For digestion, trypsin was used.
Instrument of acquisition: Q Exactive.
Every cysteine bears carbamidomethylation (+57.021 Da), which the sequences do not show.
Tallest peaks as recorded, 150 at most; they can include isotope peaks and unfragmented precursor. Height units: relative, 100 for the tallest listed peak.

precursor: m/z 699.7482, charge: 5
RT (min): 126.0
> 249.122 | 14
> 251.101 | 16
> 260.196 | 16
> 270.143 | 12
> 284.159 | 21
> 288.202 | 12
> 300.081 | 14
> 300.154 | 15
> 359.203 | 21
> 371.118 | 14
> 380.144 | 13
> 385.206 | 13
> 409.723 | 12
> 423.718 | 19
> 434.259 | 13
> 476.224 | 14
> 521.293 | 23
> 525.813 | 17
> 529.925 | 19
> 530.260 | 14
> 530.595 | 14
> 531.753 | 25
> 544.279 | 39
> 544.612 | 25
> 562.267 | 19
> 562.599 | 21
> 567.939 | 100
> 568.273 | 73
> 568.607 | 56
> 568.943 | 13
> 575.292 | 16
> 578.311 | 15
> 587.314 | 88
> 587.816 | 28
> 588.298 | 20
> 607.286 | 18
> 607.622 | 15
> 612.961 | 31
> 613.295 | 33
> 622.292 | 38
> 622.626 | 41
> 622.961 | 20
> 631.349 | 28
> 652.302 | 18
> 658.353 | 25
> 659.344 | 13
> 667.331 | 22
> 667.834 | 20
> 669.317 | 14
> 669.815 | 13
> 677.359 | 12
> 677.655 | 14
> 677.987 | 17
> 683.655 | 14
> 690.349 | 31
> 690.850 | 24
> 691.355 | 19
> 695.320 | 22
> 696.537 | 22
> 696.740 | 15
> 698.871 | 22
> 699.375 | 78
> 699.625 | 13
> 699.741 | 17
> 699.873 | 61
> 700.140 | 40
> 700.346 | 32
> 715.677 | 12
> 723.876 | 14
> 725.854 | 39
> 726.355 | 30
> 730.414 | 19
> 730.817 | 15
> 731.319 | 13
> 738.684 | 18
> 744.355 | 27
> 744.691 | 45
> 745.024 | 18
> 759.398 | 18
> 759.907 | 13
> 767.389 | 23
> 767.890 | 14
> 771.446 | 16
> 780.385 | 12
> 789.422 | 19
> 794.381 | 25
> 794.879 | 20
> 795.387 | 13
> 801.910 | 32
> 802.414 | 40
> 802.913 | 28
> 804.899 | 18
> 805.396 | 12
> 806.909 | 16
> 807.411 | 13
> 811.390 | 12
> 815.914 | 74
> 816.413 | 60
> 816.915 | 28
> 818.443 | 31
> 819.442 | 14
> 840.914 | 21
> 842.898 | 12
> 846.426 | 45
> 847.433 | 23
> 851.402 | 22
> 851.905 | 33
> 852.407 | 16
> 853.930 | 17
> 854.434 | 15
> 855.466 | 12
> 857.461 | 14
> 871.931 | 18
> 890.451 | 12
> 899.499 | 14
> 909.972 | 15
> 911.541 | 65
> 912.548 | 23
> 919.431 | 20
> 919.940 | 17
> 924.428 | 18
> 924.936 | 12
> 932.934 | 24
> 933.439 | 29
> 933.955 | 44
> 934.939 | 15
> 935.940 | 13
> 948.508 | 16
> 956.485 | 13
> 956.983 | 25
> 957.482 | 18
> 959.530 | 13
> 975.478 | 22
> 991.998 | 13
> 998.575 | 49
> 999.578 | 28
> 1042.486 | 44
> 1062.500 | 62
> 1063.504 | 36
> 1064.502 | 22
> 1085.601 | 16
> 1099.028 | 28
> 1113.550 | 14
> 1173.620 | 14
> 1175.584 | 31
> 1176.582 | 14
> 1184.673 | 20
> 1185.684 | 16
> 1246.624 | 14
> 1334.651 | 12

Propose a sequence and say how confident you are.
KLSHTEDHNQFLHNYPSLSALSESTHSSSIK
Conf.: 0.90
Close rivals: nothing close

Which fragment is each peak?
260.196: y2
385.206: PSLS internal
423.718: y8(2+)
434.259: y4
521.293: y5
529.925: b13(3+)
530.260: b13(3+) 13C
530.595: b13(3+) 13C2
531.753: b9(2+)
544.279: y16(3+)
544.612: y16(3+) 13C
567.939: b14(3+)
568.273: b14(3+) 13C
568.607: b14(3+) 13C2
568.943: b14(3+) 13C3
588.298: y11(2+)
622.292: b15(3+)
622.626: b15(3+) 13C
622.961: b15(3+) 13C2
658.353: y6
667.331: y13(2+)
667.834: y13(2+) 13C
669.317: b11(2+)
669.815: b11(2+) 13C
683.655: b17(3+)
699.741: parent(5+)
723.876: y14(2+)
725.854: b12(2+)
726.355: b12(2+) 13C
759.398: y7
767.389: y15(2+)
767.890: y15(2+) 13C
794.381: b13(2+)
794.879: b13(2+) 13C
795.387: b13(2+) 13C2
806.909: y16-18(2+)
807.411: y16-18(2+) 13C
811.390: b7
815.914: y16(2+)
816.413: y16(2+) 13C
816.915: y16(2+) 13C2
842.898: b14-17(2+)
846.426: y8
847.433: y8 13C
851.402: b14(2+)
851.905: b14(2+) 13C
852.407: b14(2+) 13C2
924.428: b15-17(2+)
924.936: b15-17(2+) 13C
932.934: b15(2+)
933.439: b15(2+) 13C
975.478: y9
1062.500: b9
1063.504: b9 13C
1064.502: b9 13C2
1175.584: y11
1176.582: y11 13C
1246.624: y12

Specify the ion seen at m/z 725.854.
Ion: b12(2+). m/z: 725.854. Corresponds to the first 12 residues (KLSHTEDHNQFL), charge 2+.